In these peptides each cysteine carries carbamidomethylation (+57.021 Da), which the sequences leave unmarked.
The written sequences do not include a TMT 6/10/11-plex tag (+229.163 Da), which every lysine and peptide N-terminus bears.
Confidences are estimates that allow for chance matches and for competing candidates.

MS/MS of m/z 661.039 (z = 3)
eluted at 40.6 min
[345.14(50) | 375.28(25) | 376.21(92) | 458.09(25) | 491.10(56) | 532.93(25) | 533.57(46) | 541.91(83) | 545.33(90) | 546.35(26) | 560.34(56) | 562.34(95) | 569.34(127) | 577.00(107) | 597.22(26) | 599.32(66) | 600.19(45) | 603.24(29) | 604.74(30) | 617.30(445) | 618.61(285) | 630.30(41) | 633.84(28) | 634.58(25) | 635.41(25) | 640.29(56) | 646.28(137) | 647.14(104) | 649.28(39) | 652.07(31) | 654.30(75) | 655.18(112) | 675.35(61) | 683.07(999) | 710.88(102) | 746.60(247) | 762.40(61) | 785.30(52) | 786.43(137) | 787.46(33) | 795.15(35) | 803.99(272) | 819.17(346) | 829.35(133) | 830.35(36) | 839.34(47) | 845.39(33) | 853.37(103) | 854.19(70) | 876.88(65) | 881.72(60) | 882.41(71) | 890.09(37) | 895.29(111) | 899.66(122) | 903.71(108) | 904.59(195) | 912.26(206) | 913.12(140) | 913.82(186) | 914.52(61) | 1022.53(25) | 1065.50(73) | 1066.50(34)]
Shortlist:
1. DLSIQLPRPDQNVTR	0.99
Mods: only the fixed ones
Formula: C82[13C]4H146N25[15N]O27
Calculated mass: 1980.0955 Da
Bond coverage: 9 of 14
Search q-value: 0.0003
Protein match: Band 4.1-like protein 4A (EPB41L4A, Q9HCS5)
Organism: Homo sapiens
Measured neutral mass: 1980.095 Da
Ions assigned:
683.07	b10^2
617.30	y5
819.17	y14^2
803.99	b12^2
786.43	b5
829.35	y7
899.66	b6
655.18	prec-18^3
577.00	b8^2
853.37	b13^2
545.33	b3
541.91	y9^2
599.32	y5-18
762.40	y13^2
345.14	b1
830.35	y7 iso1
787.46	b5 iso1
546.35	b3 iso1
375.28	y3

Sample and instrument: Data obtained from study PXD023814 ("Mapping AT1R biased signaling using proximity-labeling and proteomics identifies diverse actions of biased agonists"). Source organism: Homo sapiens. Recorded for this sample: material: cells (streptavidin-enriched proximity-labeled proteins); genotype: doxycycline-inducible AT1R-APEX overexpression; extract: biotin-streptavidin enrichment; method: TMT multiplexed labeling, Orbitrap. The peptides result from digestion with trypsin. Fragmentation method: CID. Fragment masses are of low resolution, good to about 0.5 m/z.